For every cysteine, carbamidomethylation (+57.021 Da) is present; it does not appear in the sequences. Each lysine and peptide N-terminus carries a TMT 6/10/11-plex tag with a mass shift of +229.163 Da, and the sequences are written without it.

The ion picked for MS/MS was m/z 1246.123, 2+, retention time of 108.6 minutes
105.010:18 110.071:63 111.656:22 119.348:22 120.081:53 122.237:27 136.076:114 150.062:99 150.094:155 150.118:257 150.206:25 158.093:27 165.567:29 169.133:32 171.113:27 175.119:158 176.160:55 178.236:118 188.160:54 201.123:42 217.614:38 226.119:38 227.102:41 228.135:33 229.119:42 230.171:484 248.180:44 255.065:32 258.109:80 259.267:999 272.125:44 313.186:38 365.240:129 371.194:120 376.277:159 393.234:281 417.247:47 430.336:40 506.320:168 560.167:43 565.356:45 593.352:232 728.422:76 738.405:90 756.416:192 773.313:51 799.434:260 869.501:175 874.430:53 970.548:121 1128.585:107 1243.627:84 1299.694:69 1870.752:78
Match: YLSYLTVDDITDM[Oxidation]IGELER, good, 90%
Elemental formula: C107[13C]4H176N23[15N]O38S; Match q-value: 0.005; From protein: Magnesium transporter MgtE (mgtE, O34442); Organism: Bacillus subtilis; Neutral mass: 2490.231 Da; Order not shown by the fragments: V7-E16, L17-E18
Ions assigned: 230.171 (intact tag); 393.234 (b1); 799.434 (y7-CH4SO); 593.352 (b3); 756.416 (b4); 869.501 (b5); 506.320 (b2); 175.119 (y1); 365.240 (a1); 970.548 (b6); 136.076 (immonium Y); 738.405 (b4-H2O); 1243.627 (y11-CH4SO); 728.422 (a4); 417.247 (y3); 565.356 (a3); 158.093 (y1-NH3)

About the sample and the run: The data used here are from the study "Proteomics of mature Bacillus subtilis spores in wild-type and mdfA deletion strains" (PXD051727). The sample under study is from Bacillus subtilis PY79. Sample conditions: strain: PY79; material: mature spores; extract: high pH reversed-phase peptide fraction; fraction: 3. Protease for the digest: trypsin. The instrument was Orbitrap Fusion.